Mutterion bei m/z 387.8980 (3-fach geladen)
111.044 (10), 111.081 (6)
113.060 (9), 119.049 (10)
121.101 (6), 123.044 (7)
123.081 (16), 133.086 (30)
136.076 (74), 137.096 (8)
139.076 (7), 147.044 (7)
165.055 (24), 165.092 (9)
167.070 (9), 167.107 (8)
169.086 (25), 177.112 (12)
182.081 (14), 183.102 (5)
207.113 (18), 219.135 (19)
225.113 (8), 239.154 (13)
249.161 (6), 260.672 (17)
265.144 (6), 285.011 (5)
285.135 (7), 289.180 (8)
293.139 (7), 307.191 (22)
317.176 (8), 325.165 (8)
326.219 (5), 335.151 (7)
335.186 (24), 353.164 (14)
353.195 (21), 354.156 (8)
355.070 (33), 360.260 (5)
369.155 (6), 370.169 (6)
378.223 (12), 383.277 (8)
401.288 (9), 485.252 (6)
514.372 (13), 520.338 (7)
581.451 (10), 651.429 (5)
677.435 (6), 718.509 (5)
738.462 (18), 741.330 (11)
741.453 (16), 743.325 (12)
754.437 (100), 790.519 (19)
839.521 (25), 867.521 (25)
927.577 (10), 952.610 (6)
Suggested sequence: SFHLIRLLY
Estimated confidence: very likely, 85%
Alternative assignments: YIFSHILRL, long shot, 15%
Different peptides fit this precursor.
Elemental formula: C57H88N14O12
Error: +1.3 ppm
Cleavages seen: 6 of 8
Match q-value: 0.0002
Marked peaks (top candidate): 136.08 = immonium Y, 182.08 = y1, 207.11 = a2, 354.16 = b3-H2O, 383.28 = LIR internal, 485.25 = b4, 520.34 = HLIR internal, 677.44 = y5, 754.44 = b6, 790.52 = y6, 839.52 = a7, 867.52 = b7, 927.58 = y7

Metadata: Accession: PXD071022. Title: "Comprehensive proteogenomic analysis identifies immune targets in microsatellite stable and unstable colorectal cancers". The material is from Homo sapiens. Experimental condition: material: primary tumor tissue (colon); clinical group: colorectal adenocarcinoma; extract: HLA class I peptides (W6/32 immunoprecipitation). The experiment did not involve protease digestion of the sample. These spectra were measured on Orbitrap Ascend.